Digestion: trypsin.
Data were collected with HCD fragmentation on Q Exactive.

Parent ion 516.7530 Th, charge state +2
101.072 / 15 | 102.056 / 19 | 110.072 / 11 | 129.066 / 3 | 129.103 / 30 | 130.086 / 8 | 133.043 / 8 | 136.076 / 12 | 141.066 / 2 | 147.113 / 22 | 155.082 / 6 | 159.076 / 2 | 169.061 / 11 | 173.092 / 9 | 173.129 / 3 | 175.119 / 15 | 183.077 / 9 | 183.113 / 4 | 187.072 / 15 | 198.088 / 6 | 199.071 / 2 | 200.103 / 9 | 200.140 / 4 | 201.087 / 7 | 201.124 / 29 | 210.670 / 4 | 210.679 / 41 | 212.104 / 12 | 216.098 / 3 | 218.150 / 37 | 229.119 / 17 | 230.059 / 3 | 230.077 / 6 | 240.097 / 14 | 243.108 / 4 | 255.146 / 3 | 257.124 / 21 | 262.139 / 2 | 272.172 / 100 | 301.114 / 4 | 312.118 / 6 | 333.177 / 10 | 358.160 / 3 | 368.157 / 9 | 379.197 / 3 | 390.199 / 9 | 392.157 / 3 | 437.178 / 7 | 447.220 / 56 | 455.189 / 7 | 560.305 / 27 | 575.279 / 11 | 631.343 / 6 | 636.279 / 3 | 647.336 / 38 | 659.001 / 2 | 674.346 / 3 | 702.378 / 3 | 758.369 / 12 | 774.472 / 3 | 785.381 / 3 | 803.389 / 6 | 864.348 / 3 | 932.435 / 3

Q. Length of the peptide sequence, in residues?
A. It has 11 residues.

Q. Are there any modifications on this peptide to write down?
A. No, none.

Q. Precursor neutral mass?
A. Result 1031.491 Da; calc: (m/z − 1.00728) × 2.

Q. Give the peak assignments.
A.
- y1 +K, 147.113
- y2 +A, 218.150
- y3 +D, 333.177
- y4 +G, 390.199
- y5 +G, 447.220
- y6 +I, 560.305
- y7 +S, 647.336
- b2 +EG, 187.072
- y1-H2O, 129.103
- y1-NH3, 130.086
- y2-H2O, 200.140
- y2-NH3, 201.124
- y8-NH3, 758.369
- y8-H2O++, 379.197
- b2-H2O, 169.061
- b3-H2O, 240.097
- b4-H2O, 368.157
- b5-H2O, 455.189
- a1, 102.056
- a2, 159.076
- internal GA, 129.066
- internal QS-H2O, 198.088
- internal AQ, 200.103
- internal QS, 216.098
- internal GGD, 230.077
- internal GAQ, 257.124
- internal GGDA, 301.114
- imm(Q), 101.072

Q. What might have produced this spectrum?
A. EGAQSIGGDAK
Reliability: 99%

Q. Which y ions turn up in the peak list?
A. y1, y2, y3, y4, y5, y6 and y7.